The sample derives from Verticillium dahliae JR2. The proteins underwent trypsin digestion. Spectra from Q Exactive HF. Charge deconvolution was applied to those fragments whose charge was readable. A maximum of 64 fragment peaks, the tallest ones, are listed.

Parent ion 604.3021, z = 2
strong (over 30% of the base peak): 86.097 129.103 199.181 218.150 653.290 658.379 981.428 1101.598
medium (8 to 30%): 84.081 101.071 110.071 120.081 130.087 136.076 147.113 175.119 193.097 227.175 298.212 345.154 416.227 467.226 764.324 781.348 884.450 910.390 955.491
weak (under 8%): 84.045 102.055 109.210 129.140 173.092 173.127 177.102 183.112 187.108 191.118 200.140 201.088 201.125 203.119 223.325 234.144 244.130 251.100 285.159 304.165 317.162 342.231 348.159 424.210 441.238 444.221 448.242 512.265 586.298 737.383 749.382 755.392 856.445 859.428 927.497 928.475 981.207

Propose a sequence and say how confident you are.
LIAEQGEYER (prob. 99%)

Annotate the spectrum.
y_8 = 981.428 | a_2 = 199.181 | Imm-L/I = 86.097 | y_5 = 653.290 | y_6 = 781.348 | b_2 = 227.175 | y_7 = 910.390 | y_1 = 175.119 | Imm-Y = 136.076 | b_3 = 298.212 | Imm-Q = 101.071 | y_6-NH3 = 764.324 | y_3 = 467.226 | Imm-E-H2O = 84.045 | internal AE-CO = 173.092 | internal AE = 201.088 | Imm-E = 102.055 | y_2 = 304.165

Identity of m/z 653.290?
That peak, m/z 653.290, is y_5: the last 5 residues (GEYER), charge 1+.

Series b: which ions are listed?
b2 and b3.

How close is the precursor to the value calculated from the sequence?
Referenced to the computed m/z of 604.3013, the error is +1.3 ppm.